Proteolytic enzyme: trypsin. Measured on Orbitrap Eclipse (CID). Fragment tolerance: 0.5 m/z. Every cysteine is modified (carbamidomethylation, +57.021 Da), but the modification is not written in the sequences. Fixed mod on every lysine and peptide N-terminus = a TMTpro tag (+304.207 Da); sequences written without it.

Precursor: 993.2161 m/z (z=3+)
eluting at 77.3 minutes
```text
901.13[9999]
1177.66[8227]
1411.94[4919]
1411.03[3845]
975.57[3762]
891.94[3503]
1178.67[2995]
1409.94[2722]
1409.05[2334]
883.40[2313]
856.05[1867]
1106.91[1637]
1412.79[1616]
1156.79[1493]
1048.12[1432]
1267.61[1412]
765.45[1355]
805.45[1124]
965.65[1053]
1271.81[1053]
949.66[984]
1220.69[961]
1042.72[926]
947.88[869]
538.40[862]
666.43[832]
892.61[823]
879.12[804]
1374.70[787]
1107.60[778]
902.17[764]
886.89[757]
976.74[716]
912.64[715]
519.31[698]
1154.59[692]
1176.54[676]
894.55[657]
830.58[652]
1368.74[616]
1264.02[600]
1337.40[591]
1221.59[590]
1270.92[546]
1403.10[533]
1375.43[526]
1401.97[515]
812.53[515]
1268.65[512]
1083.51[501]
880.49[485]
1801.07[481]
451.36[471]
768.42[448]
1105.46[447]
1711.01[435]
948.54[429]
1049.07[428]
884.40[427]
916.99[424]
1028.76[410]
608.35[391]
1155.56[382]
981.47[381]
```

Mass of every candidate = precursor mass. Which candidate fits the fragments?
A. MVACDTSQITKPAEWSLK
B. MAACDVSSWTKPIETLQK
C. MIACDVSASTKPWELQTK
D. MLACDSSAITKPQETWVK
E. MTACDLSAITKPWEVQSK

Result: E, MTACDLSAITKPWEVQSK. b and y ions matched: 7 for A, 4 for B, 5 for C, 4 for D and 30 for E.

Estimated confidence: 99%
Marked peaks: 451.36 -> y1 | 519.31 -> b2-H2O | 538.40 -> y2 | 608.35 -> b3 | 666.43 -> y3 | 765.45 -> y4 | 768.42 -> b4 | 805.45 -> y8++ | 856.05 -> y9++ | 883.40 -> b5 | 884.40 -> b5 iso1 | 891.94 -> b11-H2O++ | 894.55 -> y5 | 901.13 -> b11++ | 912.64 -> y10++ | 947.88 -> y11++ | 949.66 -> b12++ | 1042.72 -> b13++ | 1048.12 -> y13++ | 1083.51 -> b7 | 1106.91 -> b14++ | 1154.59 -> b8 | 1155.56 -> b8 iso1 | 1156.79 -> b15++ | 1177.66 -> y7 | 1178.67 -> y7 iso1 | 1220.69 -> b16++ | 1267.61 -> b9 | 1268.65 -> b9 iso1 | 1271.81 -> y17++ | 1368.74 -> b10 | 1711.01 -> y9 | 1801.07 -> b11